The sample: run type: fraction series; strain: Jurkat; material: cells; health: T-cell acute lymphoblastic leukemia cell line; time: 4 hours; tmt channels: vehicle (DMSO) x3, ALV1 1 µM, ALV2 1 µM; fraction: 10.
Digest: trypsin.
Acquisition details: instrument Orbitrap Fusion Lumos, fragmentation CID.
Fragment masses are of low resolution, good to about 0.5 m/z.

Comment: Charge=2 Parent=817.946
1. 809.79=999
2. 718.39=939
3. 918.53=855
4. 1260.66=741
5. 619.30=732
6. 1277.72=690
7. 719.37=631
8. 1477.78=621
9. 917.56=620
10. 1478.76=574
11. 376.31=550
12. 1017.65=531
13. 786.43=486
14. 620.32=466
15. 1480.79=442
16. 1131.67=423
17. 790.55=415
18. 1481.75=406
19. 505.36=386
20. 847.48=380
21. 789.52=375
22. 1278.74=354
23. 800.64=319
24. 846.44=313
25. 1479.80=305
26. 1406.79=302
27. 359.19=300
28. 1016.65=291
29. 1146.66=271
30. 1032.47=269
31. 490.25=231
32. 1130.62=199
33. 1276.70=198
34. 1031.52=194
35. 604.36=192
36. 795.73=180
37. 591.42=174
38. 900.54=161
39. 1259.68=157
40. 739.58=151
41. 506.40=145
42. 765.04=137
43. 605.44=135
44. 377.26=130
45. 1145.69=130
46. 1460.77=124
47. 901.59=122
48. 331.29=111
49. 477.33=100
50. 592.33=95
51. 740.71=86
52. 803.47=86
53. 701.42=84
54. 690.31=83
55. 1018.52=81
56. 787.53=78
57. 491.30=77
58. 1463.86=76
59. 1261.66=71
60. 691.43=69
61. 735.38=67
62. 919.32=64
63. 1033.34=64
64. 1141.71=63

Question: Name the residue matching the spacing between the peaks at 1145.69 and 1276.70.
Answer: Between the peaks lies a gap of 131.01, matching methionine (M), for which the residue mass is 131.04.

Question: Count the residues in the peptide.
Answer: The peptide has 10 residues.

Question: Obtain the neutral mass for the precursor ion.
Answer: It comes to 1633.877 Da, via (m/z − 1.00728) × 2.

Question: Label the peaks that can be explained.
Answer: 376.31 -> y1 +K(tmt), 505.36 -> y2 +E, 604.36 -> y3 +V, 789.52 -> y5 +AN, 917.56 -> y6 +Q, 1016.65 -> y7 +V, 1145.69 -> y8 +E, 1276.70 -> y9 +M, 359.19 -> b1 +(tmt)-E, 490.25 -> b2 +M, 619.30 -> b3 +E, 846.44 -> b5 +VQ, 1031.52 -> b7 +AN, 1130.62 -> b8 +V, 1259.68 -> b9 +E, 331.29 -> a1, 591.42 -> a3, 690.31 -> a4, 701.42 -> y4-NH3 or b4-NH3, 718.39 -> b4 or y4, 900.54 -> y6-NH3 or b6-NH3, 809.79 -> parent-NH3++, 377.26 -> y1 iso1, 491.30 -> b2 iso1, 506.40 -> y2 iso1

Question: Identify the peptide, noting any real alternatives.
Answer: (tmt)-EMEVQANVEK(tmt)
Posterior probability: 99%
Next best: none in contention

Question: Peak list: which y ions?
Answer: y1, y2, y3, y5, y6, y7, y8 and y9.

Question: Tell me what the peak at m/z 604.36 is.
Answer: The signal at m/z 604.36 corresponds to y3, namely the last 3 residues (VEK), charge 1+.